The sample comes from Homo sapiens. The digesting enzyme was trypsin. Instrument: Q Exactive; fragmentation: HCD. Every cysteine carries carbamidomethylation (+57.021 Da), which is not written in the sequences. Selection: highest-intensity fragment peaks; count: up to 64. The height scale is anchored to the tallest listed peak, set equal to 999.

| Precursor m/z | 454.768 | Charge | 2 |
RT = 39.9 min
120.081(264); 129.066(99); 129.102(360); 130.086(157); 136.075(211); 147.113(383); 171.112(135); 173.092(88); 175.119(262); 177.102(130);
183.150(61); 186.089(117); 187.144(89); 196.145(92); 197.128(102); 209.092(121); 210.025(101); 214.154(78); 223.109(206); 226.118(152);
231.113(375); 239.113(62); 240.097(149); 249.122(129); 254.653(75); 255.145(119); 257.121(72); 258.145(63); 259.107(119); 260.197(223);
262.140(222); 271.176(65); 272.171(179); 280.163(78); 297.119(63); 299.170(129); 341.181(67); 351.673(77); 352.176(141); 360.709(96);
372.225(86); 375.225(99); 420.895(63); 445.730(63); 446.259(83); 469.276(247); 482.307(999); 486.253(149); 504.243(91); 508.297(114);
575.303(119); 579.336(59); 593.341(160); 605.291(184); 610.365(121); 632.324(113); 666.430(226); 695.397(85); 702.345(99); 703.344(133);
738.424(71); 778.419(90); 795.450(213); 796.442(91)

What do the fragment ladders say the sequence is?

The uncharged mass of the precursor at m/z 454.768 (2+) is 907.521 Da.

y ladder from the C-terminus, baseline water + proton = 19.018:
y1 175.119: +156.101 = R
y2 272.171: +97.052 = P
y4 482.307: +210.136 = perhaps L/I + P (order unknown)
y5 610.365: +128.058 = Q
y6 738.424: +128.059 = Q
y7 795.450: +57.026 = G
Going from the last y ion to the whole peptide (MH+): 113.08 = L/I

The b ladder begins at 1.007 (a proton) and is read from the N-terminus:
b2 171.112: +170.105 = perhaps A + V, or G + L/I (order unknown)
b3 299.170: +128.058 = Q

What the steps support is LGQQ{210.136}PR; they leave the rest open. Leu and Ile weigh the same, so both are written L.

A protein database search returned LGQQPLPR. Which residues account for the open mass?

210.136 Da is PL, whose residues add up to 210.137.
Its calculated mass is 907.524 Da, and the precursor gives 907.521.

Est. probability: 0.99
Fragment ions:
b2: 171.112
y1: 175.119
y2-NH3: 255.145
a3: 271.176
y2: 272.171
b3: 299.170
parent-NH3++: 446.259
y4: 482.307
y5-NH3: 593.341
y5: 610.365
y6: 738.424
y7-NH3: 778.419
y7: 795.450